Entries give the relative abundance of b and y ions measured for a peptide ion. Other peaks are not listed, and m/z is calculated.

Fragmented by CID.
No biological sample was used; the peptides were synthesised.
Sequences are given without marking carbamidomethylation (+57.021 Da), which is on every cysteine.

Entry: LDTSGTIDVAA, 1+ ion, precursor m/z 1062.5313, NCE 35
474.219 1 b5
575.267 7 b6
589.319 1 y6
646.341 2 y7
688.351 20 b7
733.373 2 y8
803.378 23 b8
834.420 6 y9
902.447 100 b9
949.447 1 y10
973.484 78 b10

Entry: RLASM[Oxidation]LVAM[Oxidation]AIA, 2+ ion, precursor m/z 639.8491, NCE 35
203.139 1 y2
341.230 2 b3
394.228 1 b7^2+
421.212 2 y4
492.249 3 y5
503.265 5 b9^2+
538.783 74 b10^2+
575.297 1 b5
591.317 3 y6
595.325 100 b11^2+
787.449 8 b7
858.487 3 b8
1005.522 3 b9
1076.559 9 b10

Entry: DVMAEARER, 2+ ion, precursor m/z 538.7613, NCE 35
175.119 6 y1
215.103 4 b2
266.154 8 y4^2+
304.162 2 y2
330.675 2 y5^2+
346.143 3 b3
366.193 3 y6^2+
417.180 2 b4
431.714 10 y7^2+
481.248 100 y8^2+
531.300 5 y4
660.342 2 y5
731.379 4 y6
773.361 2 b7
862.420 2 y7
902.404 12 b8

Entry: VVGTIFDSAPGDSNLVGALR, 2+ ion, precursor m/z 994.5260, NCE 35
416.262 7 y4
470.297 2 b5
515.330 3 y5
617.366 1 b6
628.414 3 y6
732.393 4 b7
742.457 2 y7
819.425 2 b8
829.489 7 y8
890.462 18 b9
895.458 4 y18^2+
944.516 2 y9
1001.537 1 y10
1098.590 100 y11
1159.563 2 b12
1169.627 10 y12
1256.659 9 y13
1371.686 8 y14
1473.722 2 b15
1518.755 10 y15
1572.790 3 b16
1631.839 1 y16
1813.933 1 b19

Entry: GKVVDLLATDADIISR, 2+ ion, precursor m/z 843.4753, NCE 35
262.151 3 y2
285.192 3 b3
375.235 6 y3
384.261 6 b4
398.750 2 b8^2+
481.251 3 y9^2+
488.319 15 y4
499.287 14 b5
594.335 6 y11^2+
603.346 8 y5
612.372 16 b6
674.383 22 y6
712.903 2 b14^2+
725.456 40 b7
789.410 30 y7
796.493 34 b8
814.965 6 y15^2+
890.458 62 y8
897.540 15 b9
961.495 100 y9
1012.567 13 b10
1074.579 57 y10
1083.604 6 b11
1187.663 37 y11
1198.631 13 b12
1302.690 26 y12
1311.715 9 b13
1401.758 19 y13
1424.800 9 b14
1500.827 7 y14
1511.832 3 b15

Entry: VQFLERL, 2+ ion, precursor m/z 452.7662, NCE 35
228.134 41 b2
288.203 3 y2
375.203 10 b3
387.219 13 b6^2+
403.232 7 y6^2+
417.246 7 y3
488.287 3 b4
530.330 17 y4
617.329 1 b5
677.398 100 y5
773.430 1 b6
805.457 1 y6

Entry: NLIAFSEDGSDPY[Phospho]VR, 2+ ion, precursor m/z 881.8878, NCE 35
274.187 4 y2
341.218 15 b3
412.255 13 b4
437.179 2 y7^2+
517.217 2 y3
559.324 13 b5
602.730 5 y10^2+
614.270 100 y4
646.356 10 b6
676.264 6 y11^2+
711.782 5 y12^2+
729.297 39 y5
768.324 43 y13^2+
775.398 22 b7
816.329 15 y6
824.866 17 y14^2+
873.350 69 y7
890.425 7 b8
947.447 11 b9
988.377 40 y8
1034.479 22 b10
1117.420 14 y9
1149.506 60 b11
1204.452 49 y10
1246.559 4 b12
1351.520 36 y11
1422.557 42 y12
1489.588 4 b13
1535.641 7 y13
1588.657 10 b14